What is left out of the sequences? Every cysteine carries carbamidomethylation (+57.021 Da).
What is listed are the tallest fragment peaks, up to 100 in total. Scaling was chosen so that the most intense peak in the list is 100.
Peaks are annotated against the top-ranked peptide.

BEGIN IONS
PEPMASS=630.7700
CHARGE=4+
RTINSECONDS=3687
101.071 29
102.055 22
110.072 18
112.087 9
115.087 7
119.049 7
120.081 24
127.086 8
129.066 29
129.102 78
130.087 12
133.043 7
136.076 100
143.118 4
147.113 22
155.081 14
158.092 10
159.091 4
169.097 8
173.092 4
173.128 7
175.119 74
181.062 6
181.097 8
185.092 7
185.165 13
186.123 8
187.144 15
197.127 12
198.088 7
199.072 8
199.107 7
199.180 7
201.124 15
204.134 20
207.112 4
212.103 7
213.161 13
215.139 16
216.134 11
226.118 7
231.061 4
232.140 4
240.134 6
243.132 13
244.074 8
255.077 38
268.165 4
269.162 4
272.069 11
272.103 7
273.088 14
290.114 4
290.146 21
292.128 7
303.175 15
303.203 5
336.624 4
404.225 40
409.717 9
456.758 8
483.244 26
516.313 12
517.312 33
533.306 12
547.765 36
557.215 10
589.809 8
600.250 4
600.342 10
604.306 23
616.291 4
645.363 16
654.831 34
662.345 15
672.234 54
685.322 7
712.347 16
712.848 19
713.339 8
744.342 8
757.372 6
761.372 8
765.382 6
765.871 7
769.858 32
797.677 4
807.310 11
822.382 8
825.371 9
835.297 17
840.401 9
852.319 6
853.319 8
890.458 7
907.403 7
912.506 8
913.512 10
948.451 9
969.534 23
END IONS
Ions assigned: 175.119 [y1] | 290.146 [y2] | 483.244 [y7 2+] | 547.765 [y8 2+] | 604.306 [y9 2+] | 654.831 [y10 2+] | 712.347 [y11 2+] | 769.858 [y12 2+] | 797.677 [y18 3+] | 853.319 [b6] | 158.092 [y1-NH3] | 948.451 [y7-NH3] | 825.371 [y13-H2O 2+] | 907.403 [y14-NH3 2+] | 272.069 [b2-H2O] | 557.215 [b4-H2O] | 672.234 [b5-H2O] | 336.624 [b5-H2O 2+] | 835.297 [b6-H2O] | 102.055 [a1] | 112.087 [immonium R-NH3] | 133.043 [immonium C(cam)] | 136.076 [immonium Y] | 712.848 [y11 2+ 13C]
Ranked matches:
  ECERDYQ(deam)DDTLELYNREDR (confidence 90%)
  ECERDYQDDTLELYNREDR as its M+1 isotope (confidence 10%)
Elemental formula: C102H154N30O43S; Monoisotopic mass: 2519.0507 Da; Explained intensity: 38%; Bond coverage: 10 of 18; Neutral mass: 2519.051 Da

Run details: The biological source of the sample is Homo sapiens. Sample conditions: material: peripheral blood mononuclear cells; treatment: inflammatory stimulation plus dexamethasone; extract: nuclear proteins; method: Q Exactive LC-MS/MS. Digestion of the proteins employed trypsin. MS/MS fragmentation: HCD.